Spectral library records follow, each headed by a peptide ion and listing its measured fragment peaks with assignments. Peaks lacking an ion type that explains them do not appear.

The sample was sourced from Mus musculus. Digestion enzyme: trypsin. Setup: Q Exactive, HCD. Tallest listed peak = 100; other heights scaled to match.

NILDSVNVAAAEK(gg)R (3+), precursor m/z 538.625
```text
115.086  2% [internal AA-CO]
143.081  3% [internal AA]
159.113  4% [internal SV-CO]
169.097  2% [internal SV-H2O]
175.119  15% [y1]
186.124  6% [internal VN-CO]
187.108  3% [internal SV]
199.180  2% [internal IL-CO]
200.139  100% [a2]
201.124  4% [internal LD-CO]
214.118  10% [internal VN]
227.176  2% [internal IL]
228.134  26% [b2]
229.118  7% [internal LD]
284.124  5% [internal DSV-H2O]
298.139  8% [internal LDS-H2O]
301.151  7% [internal SVN]
302.134  2% [internal DSV]
316.151  8% [internal LDS]
341.219  6% [b3]
416.177  5% [internal DSVN]
417.256  15% [y2]
456.245  2% [b4]
525.265  2% [b5-H2O]
543.276  2% [b5]
546.300  13% [y3]
617.336  27% [y4]
624.334  5% [b6-H2O]
642.344  6% [b6]
688.372  58% [y5]
756.388  9% [b7]
759.410  77% [y6]
858.477  17% [y7]
955.492  2% [y8-NH3]
972.520  23% [y8]
1071.587  2% [y9]
```
Est. probability: 0.99

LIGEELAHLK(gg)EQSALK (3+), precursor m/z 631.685
```text
147.112  6% [y1]
159.076  1% [internal SA]
187.071  7% [internal GE]
199.180  65% [a2]
227.174  11% [b2]
260.196  6% [y2]
316.114  5% [internal GEE]
331.232  2% [y3]
418.264  4% [y4]
429.197  3% [internal IGEE]
546.325  3% [y5]
584.327  10% [y9++]
619.842  5% [y10++]
675.365  4% [y6]
676.387  6% [y11++]
731.908  3% [y12-H2O++]
732.392  1% [y12-NH3++]
740.903  10% [y12++]
796.421  2% [y13-H2O++]
805.422  6% [y13++]
824.934  4% [y14-H2O++]
833.939  100% [y14++]
890.480  13% [y15++]
917.500  8% [y7]
1030.588  9% [y8]
1167.646  10% [y9]
1238.681  4% [y10]
```
Est. probability: 0.99

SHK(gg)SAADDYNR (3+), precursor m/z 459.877
```text
110.072  54% [immonium H]
136.076  21% [immonium Y]
141.065  6% [internal SA-H2O]
159.077  8% [internal SA]
175.119  29% [y1]
187.071  7% [internal AD]
197.103  9% [a2]
225.098  51% [b2]
272.136  7% [y2-NH3]
289.161  29% [y2]
339.672  9% [b6-H2O++]
435.195  8% [y3-NH3]
452.225  70% [y3]
567.253  85% [y4]
682.282  100% [y5]
753.317  40% [y6]
824.353  8% [y7]
911.378  20% [y8]
```
Est. probability: 0.99

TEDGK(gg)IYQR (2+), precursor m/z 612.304
```text
86.097  27% [immonium L/I]
101.071  6% [immonium Q]
175.119  38% [y1]
203.102  87% [a2]
231.097  63% [b2]
303.177  29% [y2]
346.122  19% [b3]
415.192  11% [internal DGK(gg)]
431.232  8% [y6-NH3++]
449.213  8% [y3-NH3]
466.240  76% [y3]
497.259  13% [y7++]
579.324  80% [y4]
603.298  8% [precursor-H2O++]
821.465  8% [y5]
878.484  60% [y6]
993.513  100% [y7]
```
Est. probability: 0.99

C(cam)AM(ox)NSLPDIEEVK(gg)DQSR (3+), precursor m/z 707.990
```text
173.128  10% [internal SL-CO]
175.118  17% [y1]
201.123  16% [internal SL]
204.079  46% [a2]
213.086  71% [internal PD]
232.074  28% [b2]
259.092  9% [internal EE]
262.085  17% [internal M(ox)N]
262.150  20% [y2]
298.175  8% [internal SLP]
315.112  17% [b3-CH4SO]
326.170  24% [internal LPD]
331.106  8% [internal M(ox)NS-H2O]
349.116  7% [internal M(ox)NS]
374.190  15% [y5++]
379.109  21% [b3]
390.210  42% [y3]
423.723  21% [y6++]
455.212  24% [internal PDIE]
479.240  8% [y7-H2O++]
493.151  9% [b4]
505.236  66% [y4]
543.762  16% [y8-H2O++]
562.174  10% [b5-H2O]
563.164  9% [b5-NH3]
580.185  32% [b5]
584.252  20% [internal PDIEE]
609.306  7% [y9++]
675.258  37% [b6-H2O]
676.251  18% [b6-NH3]
693.271  32% [b6]
706.343  23% [y11-H2O++]
715.349  74% [y11++]
747.372  100% [y5]
771.893  21% [y12++]
815.403  7% [y13++]
846.442  64% [y6]
905.348  20% [b8]
957.475  8% [y7-H2O]
975.484  70% [y7]
1086.514  7% [y8-H2O]
1104.519  69% [y8]
1217.609  8% [y9]
1332.627  18% [y10]
1429.691  67% [y11]
```
Est. probability: 0.99

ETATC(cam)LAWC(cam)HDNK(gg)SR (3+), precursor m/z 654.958
```text
145.096  32% [internal TA-CO]
159.092  30% [immonium W]
173.092  40% [internal TA]
175.119  9% [y1]
203.102  10% [a2]
213.087  15% [b2-H2O]
262.086  12% [internal TC(cam)]
262.152  11% [y2]
274.120  10% [internal C(cam)L]
284.123  13% [b3-H2O]
385.171  12% [b4-H2O]
435.712  29% [y6++]
515.727  48% [y7++]
600.248  26% [y8-NH3++]
608.772  81% [y8++]
618.331  33% [y4]
644.284  100% [y9++]
700.826  76% [y10++]
733.365  57% [y5]
780.843  73% [y11++]
831.366  41% [y12++]
866.885  44% [y13++]
870.415  60% [y6]
1030.448  55% [y7]
1216.523  33% [y8]
1287.556  27% [y9]
```
Est. probability: 0.99